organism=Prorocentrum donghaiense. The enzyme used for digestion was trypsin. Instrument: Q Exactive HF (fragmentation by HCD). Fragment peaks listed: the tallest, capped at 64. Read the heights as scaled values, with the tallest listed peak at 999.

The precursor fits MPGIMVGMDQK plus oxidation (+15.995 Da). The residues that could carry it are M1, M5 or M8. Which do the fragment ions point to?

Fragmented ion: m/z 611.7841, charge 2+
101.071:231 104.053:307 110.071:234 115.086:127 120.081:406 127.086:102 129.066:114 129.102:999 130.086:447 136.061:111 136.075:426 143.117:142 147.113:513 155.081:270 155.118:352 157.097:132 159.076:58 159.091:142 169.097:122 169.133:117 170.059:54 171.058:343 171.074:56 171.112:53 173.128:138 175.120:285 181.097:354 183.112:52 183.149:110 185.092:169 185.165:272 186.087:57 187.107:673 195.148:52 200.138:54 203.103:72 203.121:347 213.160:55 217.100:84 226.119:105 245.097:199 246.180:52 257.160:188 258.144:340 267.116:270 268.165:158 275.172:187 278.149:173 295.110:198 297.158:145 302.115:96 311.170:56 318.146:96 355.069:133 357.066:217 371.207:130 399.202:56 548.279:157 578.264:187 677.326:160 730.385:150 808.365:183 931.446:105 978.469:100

b2 at 245.097, y7 at 808.365 and y9 at 978.469 can be matched with the modification on M1, but not with it on M5. b2 at 245.097, y5 at 578.264 and y7 at 808.365 can be explained by M1 but not by M8. Position of the modification: M1. Written out: M(+15.99)PGIMVGMDQK.

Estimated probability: 95%
Fragment matches:
147.113 → y1
275.172 → y2
578.264 → y5
677.326 → y6
808.365 → y7
978.469 → y9
245.097 → b2
302.115 → b3
129.102 → y1-H2O
130.086 → y1-NH3
257.160 → y2-H2O
258.144 → y2-NH3
181.097 → b2-CH4SO
217.100 → a2
268.165 → internal PGI
399.202 → internal PGIM
101.071 → Q immonium
104.053 → M immonium